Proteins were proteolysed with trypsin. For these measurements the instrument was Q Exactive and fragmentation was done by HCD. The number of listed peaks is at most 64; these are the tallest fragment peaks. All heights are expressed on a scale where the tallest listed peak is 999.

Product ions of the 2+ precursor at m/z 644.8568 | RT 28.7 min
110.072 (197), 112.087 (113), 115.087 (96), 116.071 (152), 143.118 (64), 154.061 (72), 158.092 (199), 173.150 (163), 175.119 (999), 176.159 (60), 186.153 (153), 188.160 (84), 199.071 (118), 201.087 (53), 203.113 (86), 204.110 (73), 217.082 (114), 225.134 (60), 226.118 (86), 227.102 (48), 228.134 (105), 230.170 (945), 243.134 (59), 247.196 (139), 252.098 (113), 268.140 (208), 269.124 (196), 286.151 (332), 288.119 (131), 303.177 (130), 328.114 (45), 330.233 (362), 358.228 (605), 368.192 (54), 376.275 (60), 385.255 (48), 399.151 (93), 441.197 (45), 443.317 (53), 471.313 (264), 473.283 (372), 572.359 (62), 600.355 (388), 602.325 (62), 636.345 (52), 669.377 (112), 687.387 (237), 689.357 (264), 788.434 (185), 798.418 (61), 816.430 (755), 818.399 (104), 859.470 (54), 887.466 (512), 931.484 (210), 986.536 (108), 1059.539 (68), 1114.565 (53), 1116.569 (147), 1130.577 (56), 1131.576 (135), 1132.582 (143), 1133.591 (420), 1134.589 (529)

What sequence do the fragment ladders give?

The precursor, m/z 644.8568 with charge state 2+, has neutral mass 1287.699 Da.

y-ion ladder, read starting at the C-terminus, from H2O plus a proton (19.018):
y1 175.119: +156.101 = R
y2 303.177: +128.058 = Q
y4 473.283: +170.106 = perhaps A + V, or G + L/I (order unknown)
y5 602.325: +129.042 = E
y6 689.357: +87.032 = S
y7 818.399: +129.042 = E
y8 931.484: +113.085 = L/I
Final y -> MH+: 357.22 = Q with the terminal +229.16

With a proton (1.007) as the starting point, the b ladder from the N-terminus reads:
b1 358.228: +357.221 = Q with the terminal +229.16
b2 471.313: +113.085 = L/I
b3 600.355: +129.042 = E
b4 687.387: +87.032 = S
b5 816.430: +129.043 = E
b6 887.466: +71.036 = A
b7 986.536: +99.070 = V
Last b -> MH+ - H2O (whole peptide): 284.16 = perhaps Q + R (order unknown)

Sequence matched: [TMT6plex]-QLESEAVQR (theoretical mass 1287.699 Da). Note that the steps do not separate L from I.

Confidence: almost certain
Peak labels:
immonium R-NH3 112.09
y1-NH3 158.09
y1 175.12
ES-H2O internal 199.07
EA internal 201.09
ES internal 217.08
VQ internal 228.13
tag ion 230.17
LE internal 243.13
y2-NH3 286.15
SEA internal 288.12
y2 303.18
a1 330.23
b1 358.23
a2 443.32
b2 471.31
y4 473.28
a3 572.36
b3 600.36
y5 602.33
precursor-NH3^2 636.35
b4-H2O 669.38
b4 687.39
y6 689.36
a5 788.43
b5-H2O 798.42
b5 816.43
y7 818.40
a6 859.47
b6 887.47
y8 931.48
b7 986.54